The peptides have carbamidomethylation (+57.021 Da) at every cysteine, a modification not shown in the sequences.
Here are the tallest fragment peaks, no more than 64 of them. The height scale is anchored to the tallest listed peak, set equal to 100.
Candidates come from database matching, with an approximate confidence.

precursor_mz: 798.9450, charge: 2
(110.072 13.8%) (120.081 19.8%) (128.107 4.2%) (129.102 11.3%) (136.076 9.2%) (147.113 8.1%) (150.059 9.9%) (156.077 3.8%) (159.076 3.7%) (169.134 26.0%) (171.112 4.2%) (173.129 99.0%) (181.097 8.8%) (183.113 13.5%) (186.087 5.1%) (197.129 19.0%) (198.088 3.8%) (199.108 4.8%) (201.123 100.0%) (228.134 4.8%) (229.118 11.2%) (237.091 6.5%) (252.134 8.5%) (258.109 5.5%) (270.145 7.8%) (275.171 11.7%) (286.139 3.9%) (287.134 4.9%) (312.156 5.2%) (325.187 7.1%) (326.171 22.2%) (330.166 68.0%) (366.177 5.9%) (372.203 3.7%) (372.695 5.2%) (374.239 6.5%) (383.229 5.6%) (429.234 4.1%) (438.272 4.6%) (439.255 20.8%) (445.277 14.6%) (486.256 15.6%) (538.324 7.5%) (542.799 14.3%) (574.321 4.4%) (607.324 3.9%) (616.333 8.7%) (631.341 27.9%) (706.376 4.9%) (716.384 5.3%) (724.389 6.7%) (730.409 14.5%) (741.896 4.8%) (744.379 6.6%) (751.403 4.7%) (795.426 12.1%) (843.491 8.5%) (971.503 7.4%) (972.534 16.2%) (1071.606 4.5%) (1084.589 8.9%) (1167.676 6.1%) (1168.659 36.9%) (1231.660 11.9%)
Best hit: TVEVPVQ[+0.9840]LVGEAVGAK [very strong]
Modified residues: deamidation on Q7 | Formula: C71H121N17O24 | Calculated mass: 1595.8770 Da | Intensity explained: 68% | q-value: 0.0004 | From protein: Large ribosomal subunit protein bL25 (rplY, Q99WA2) | Protein positions: 101-116 | Organism: Staphylococcus aureus | Residues the ladder does not order: T1-V2, G14-A15
Interpreted peaks:
- y1-H2O, 129.102
- y1, 147.113
- internal-VP-CO, 169.134
- internal-AV, 171.112
- a2, 173.129
- b2-H2O, 183.113
- internal-VP, 197.129
- b2, 201.123
- internal-AVG, 228.134
- internal-VE, 229.118
- internal-GEA, 258.109
- y3, 275.171
- internal-VGE, 286.139
- b3-H2O, 312.156
- internal-EVP, 326.171
- b3, 330.166
- y4, 374.239
- b4, 429.234
- internal-PVQ[+0.9840]L, 439.255
- y5, 445.277
- internal-PVQ[+0.9840]LV, 538.324
- y6, 574.321
- y7, 631.341
- y8, 730.409
- y9, 843.491
- y10, 972.534
- y11, 1071.606
- y12, 1168.659

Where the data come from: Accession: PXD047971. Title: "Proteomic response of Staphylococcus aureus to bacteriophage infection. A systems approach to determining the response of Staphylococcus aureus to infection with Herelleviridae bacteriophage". Material from Staphylococcus aureus was analysed. Conditions of this sample: strain: SA191REV (sequence type 239); material: cells; medium: LB. Digestion protease: trypsin. Mass spectrometer: Q Exactive HF.